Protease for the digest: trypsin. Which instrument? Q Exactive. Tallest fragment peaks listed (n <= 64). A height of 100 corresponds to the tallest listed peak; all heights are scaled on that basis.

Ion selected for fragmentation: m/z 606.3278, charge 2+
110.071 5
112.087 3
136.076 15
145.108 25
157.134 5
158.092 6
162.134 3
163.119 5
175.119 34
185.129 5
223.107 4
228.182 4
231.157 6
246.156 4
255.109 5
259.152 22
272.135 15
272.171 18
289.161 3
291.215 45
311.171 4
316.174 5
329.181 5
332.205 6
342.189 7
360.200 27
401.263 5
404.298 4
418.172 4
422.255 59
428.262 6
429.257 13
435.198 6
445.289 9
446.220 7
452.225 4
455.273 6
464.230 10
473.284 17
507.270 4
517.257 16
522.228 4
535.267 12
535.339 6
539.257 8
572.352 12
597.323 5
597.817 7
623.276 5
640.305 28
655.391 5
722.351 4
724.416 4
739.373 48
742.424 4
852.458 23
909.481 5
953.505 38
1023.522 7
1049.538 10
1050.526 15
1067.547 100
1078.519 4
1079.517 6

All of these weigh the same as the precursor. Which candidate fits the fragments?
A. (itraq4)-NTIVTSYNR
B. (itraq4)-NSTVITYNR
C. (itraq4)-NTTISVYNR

Result: A, (itraq4)-NTIVTSYNR. Matched fragment ions of the b and y series: 12 for A, 5 for B and 7 for C.

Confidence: 99%
Ions assigned:
ion	m/z
R-NH3 immonium	112.087
Y immonium	136.076
tag ion	145.108
y(1)-NH3	158.092
y(1)	175.119
a(1)	231.157
b(1)	259.152
y(2)-NH3	272.135
y(2)	289.161
a(2)	332.205
b(2)-H2O	342.189
b(2)	360.200
y(3)-NH3	435.198
a(3)	445.289
y(3)	452.225
b(3)-H2O	455.273
b(3)	473.284
y(4)-NH3	522.228
y(4)	539.257
b(4)	572.352
parent-H2O++	597.323
parent-NH3++	597.817
y(5)-NH3	623.276
y(5)	640.305
b(5)-H2O	655.391
y(6)-NH3	722.351
y(6)	739.373
b(6)-H2O	742.424
y(7)	852.458
y(8)	953.505